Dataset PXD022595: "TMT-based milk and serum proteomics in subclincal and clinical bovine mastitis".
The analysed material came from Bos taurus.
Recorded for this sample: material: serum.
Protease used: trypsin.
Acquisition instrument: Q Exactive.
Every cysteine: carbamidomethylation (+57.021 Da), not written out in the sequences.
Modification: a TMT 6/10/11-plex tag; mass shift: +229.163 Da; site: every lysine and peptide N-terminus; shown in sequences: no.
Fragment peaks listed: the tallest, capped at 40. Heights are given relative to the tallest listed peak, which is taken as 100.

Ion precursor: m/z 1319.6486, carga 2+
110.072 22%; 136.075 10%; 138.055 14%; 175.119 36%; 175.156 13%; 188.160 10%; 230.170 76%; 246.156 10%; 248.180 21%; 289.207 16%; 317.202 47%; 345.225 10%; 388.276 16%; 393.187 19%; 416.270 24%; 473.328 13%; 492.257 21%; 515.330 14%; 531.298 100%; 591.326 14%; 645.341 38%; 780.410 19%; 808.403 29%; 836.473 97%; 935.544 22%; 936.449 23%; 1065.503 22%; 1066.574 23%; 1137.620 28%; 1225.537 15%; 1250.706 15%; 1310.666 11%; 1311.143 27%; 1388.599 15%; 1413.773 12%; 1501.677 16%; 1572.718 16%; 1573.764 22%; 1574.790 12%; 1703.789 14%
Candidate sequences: {"SVDNYQECYLAMVPSHAVVAR": "near certain"}
Precursor mass error: -2.1 ppm
Share of listed intensity explained: 84%
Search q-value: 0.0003
Species: Bos taurus
Observed mass: 2637.283 Da
Ions assigned:
  175.12 y1 +R
  246.16 y2 +A
  345.23 y3 +V
  515.33 y5 +AV
  836.47 y8 +PSH
  935.54 y9 +V
  1066.57 y10 +M
  1137.62 y11 +A
  1250.71 y12 +L
  1413.77 y13 +Y
  317.20 b1 +S
  416.27 b2 +V
  531.30 b3 +D
  645.34 b4 +N
  808.40 b5 +Y
  1065.50 b7 +QE
  1225.54 b8 +C
  1388.60 b9 +Y
  1501.68 b10 +L
  1572.72 b11 +A
  289.21 a1
  388.28 a2
  780.41 a5
  1311.14 p-17^2
  393.19 PSHA internal
  492.26 PSHAV internal
  591.33 PSHAVV internal
  110.07 immonium H
  136.08 immonium Y
  230.17 cleaved tag